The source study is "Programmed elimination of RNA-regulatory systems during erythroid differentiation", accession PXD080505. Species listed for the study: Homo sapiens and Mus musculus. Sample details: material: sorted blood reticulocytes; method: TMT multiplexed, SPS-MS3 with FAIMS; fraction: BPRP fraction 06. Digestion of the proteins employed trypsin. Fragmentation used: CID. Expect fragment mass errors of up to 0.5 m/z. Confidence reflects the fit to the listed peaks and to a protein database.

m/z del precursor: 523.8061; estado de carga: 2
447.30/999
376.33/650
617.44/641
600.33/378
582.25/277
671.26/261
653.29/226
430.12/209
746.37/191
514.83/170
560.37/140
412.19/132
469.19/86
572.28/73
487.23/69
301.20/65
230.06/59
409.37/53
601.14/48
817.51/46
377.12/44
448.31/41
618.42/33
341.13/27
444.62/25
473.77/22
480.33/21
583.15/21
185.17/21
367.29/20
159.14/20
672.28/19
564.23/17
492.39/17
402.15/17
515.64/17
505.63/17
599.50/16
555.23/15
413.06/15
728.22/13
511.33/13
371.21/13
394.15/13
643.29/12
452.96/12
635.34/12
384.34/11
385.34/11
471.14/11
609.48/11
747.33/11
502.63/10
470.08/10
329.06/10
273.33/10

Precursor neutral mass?
The value is 1045.598 Da, the product of (m/z − 1.00728) and 2.

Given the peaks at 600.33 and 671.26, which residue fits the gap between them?
The gap equals 70.93 and corresponds to alanine (A), which has a residue mass of 71.04.

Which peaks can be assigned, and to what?
y1 +K[+229.1629] 376.33, y2 +A 447.30, y3 +L 560.37, y4 +G 617.44, y5 +E 746.37, y6 +A 817.51, y6^2 409.37, b3 +TGA 230.06, b4 +A 301.20, b5 +E 430.12, b6 +G 487.23, b7 +L 600.33, b8 +A 671.26, b5-H2O 412.19, b6-H2O 469.19, b7-H2O 582.25, b8-H2O 653.29, a7 572.28, precursor-H2O^2 514.83, b5-H2O isotope 413.06, y2 isotope 448.31, b6-H2O isotope 470.08, b7-H2O isotope 583.15, b7 isotope 601.14, y4 isotope 618.42, b8 isotope 672.28, y5 isotope 747.33

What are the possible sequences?
TGAAEGLAK[+229.1629] - 99%

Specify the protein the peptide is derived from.
Condensin complex subunit 3 (NCAPG, Q9BPX3, Homo sapiens), residues 709 to 717; the same sequence is also encoded elsewhere (other genes: 1).

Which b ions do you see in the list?
b3, b4, b5, b6, b7 and b8.

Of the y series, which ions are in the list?
y1, y2, y3, y4, y5 and y6.

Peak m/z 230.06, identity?
m/z 230.06 is assigned as b3, that is, the first 3 residues (TGA), charge 1+.